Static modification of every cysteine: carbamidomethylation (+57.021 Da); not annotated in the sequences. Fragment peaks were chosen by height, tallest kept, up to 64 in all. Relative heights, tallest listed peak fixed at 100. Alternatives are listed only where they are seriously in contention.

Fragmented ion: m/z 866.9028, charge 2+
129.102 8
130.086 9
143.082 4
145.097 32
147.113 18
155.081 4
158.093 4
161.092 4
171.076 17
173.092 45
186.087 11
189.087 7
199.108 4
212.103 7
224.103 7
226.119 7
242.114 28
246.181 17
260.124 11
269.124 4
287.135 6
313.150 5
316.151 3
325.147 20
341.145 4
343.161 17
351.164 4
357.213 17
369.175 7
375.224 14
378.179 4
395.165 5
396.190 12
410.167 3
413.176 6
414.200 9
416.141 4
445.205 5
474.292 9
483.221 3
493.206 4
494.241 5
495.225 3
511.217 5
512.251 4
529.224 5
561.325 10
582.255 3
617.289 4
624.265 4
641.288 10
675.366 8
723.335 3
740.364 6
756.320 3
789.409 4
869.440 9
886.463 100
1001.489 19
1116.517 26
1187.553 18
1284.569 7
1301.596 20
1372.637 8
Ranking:
1. TASTANADDPNNSVEVK: 99%
Mods: none; Elemental formula: C69H113N21O31; Monoisotopic mass: 1731.7911 Da; Precursor error: -0.1 ppm; Intensity explained: 81%; Bonds covered: 15 of 16; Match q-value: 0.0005; Protein's organism: Spodoptera frugiperda; Observed mass: 1731.791 Da
Peaks accounted for: y_1-18 129.10, y_1-17 130.09, a_2 145.10, y_1 147.11, b_2-18 155.08, int(AN-28) 158.09, int(ST-28) 161.09, int(ST-18) 171.08, b_2 173.09, int(AN) 186.09, int(ST) 189.09, int(PN) 212.10, b_3-18 242.11, y_2 246.18, b_3 260.12, int(TAN-18) 269.12, int(TAN) 287.14, int(SVE) 316.15, b_4-18 343.16, y_3-18 357.21, y_3 375.22, int(PNNS) 413.18, b_5-18 414.20, int(NADD) 416.14, y_4 474.29, b_6-17 529.22, y_5 561.33, b_7 617.29, int(PNNSVE) 641.29, y_6 675.37, y_7 789.41, y_8-17 869.44, y_8 886.46, y_9 1001.49, y_10 1116.52, y_11 1187.55, y_12-17 1284.57, y_12 1301.60, y_13 1372.64

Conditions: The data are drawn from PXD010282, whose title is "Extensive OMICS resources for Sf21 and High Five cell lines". Species listed for the study: Spodoptera frugiperda and Trichoplusia ni. Sample conditions: strain: Sf21; material: cells; extract: tryptic peptides, high pH reversed-phase prefractionated; method: MaxQuant Andromeda peak list, HCD FTMS. The protease used was trypsin. Fragment m/z values are singly charged equivalents where a charge could be assigned, and as recorded otherwise.